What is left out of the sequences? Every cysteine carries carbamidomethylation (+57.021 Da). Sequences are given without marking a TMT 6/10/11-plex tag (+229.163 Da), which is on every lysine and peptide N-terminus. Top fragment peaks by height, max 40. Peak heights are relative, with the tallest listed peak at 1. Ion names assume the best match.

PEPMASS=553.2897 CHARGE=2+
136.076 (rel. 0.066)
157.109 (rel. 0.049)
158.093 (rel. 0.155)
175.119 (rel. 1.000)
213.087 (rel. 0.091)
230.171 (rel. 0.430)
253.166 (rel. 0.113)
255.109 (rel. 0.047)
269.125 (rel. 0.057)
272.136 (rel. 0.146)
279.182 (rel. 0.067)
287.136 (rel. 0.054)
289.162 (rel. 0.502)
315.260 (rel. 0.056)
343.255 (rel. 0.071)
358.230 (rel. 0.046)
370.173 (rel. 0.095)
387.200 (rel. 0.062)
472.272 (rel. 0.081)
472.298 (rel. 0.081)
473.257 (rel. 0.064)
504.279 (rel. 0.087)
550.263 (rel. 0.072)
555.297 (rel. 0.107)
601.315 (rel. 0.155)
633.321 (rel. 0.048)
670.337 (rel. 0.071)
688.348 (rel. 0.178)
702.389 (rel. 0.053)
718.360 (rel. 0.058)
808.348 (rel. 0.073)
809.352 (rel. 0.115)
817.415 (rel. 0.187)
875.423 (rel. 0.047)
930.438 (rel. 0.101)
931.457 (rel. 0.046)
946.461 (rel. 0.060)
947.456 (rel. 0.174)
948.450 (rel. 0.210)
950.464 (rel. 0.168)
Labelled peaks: y1-18 157.109, y1-17 158.093, y1 175.119, cleaved tag 230.171, y2-17 272.136, y2 289.162, a1 315.260, b1 343.255, b2 472.298, b4 702.389, b5 817.415, b6 931.457
Top candidate: IETEDNR (99%)
Error: +3.1 ppm
Bond coverage: 5 of 6
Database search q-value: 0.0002
Precursor neutral mass: 1104.565 Da
Stretches of unproven order: T3-E4
Probably mixed in: GANESLER, charge 2, m/z 552.80; its peaks: b2 358.230, b3 472.272, y4 504.279, b4 601.315, y5 633.321, b5 688.348

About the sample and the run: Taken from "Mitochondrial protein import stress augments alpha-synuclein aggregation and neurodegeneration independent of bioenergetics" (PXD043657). Taxonomy: Mus musculus. Experimental condition: material: spinal cord, Triton X-100 insoluble fraction; extract: 0.5% Triton X-100 insoluble fraction. For digestion, trypsin was used. Acquisition was done on Orbitrap Fusion Lumos.